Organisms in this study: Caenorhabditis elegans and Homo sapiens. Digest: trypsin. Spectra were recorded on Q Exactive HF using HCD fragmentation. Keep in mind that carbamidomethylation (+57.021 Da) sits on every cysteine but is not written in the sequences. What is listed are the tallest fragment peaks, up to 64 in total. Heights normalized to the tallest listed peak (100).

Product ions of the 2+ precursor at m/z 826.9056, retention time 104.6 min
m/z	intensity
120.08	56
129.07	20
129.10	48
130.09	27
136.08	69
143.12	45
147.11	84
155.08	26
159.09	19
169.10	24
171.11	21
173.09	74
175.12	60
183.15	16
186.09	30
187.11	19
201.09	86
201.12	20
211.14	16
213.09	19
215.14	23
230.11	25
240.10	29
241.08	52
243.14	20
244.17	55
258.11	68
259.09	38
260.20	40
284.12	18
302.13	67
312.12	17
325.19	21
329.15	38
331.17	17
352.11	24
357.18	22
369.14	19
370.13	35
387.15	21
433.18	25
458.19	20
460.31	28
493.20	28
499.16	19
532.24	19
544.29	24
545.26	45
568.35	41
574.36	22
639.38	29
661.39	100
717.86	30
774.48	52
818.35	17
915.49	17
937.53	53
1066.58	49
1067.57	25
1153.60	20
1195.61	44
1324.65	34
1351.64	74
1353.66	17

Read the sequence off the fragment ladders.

A neutral mass of 1651.797 Da follows from the precursor at m/z 826.9056 with charge 2+.

y fragments, read from the C-terminus, starting with one water and one proton (19.018):
y1 147.11: +128.09 = K
y2 260.20: +113.09 = L/I
y4 460.31: +200.11 = possibly L/I + S, or T + V
y5 574.36: +114.05 = N
y6 661.39: +87.03 = S
y7 774.48: +113.09 = L/I
y8 937.53: +163.05 = Y
y9 1066.58: +129.05 = E
y10 1195.61: +129.03 = E
y11 1324.65: +129.04 = E
Subtracting the last y ion from MH+: 328.15 = unidentified residues

The b ladder begins at 1.007 (a proton) and is read from the N-terminus:
b2 201.09: +200.08 = possibly A + E
b3 329.15: +128.06 = Q
b4 458.19: +129.04 = E

What the steps support is [200.08 Da]QEEEYLSN[200.11 Da]LK; they leave the rest open. L = Leu or Ile.

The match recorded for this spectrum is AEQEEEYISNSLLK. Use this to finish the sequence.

200.08 = AE (calculated 200.080)
200.11 = SL (calculated 200.116)
The whole peptide comes to 1651.794 Da, against 1651.797 measured.

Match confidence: 0.99
Annotated peaks: 147.11: y1, 260.20: y2, 460.31: y4, 574.36: y5, 661.39: y6, 774.48: y7, 937.53: y8, 1066.58: y9, 1195.61: y10, 1324.65: y11, 201.09: b2, 329.15: b3, 458.19: b4, 129.10: y1-H2O, 130.09: y1-NH3, 717.86: y12-H2O²⁺, 312.12: b3-NH3, 173.09: a2, 369.14: int. EQE-H2O, 387.15: int. EQE, 136.08: Y immonium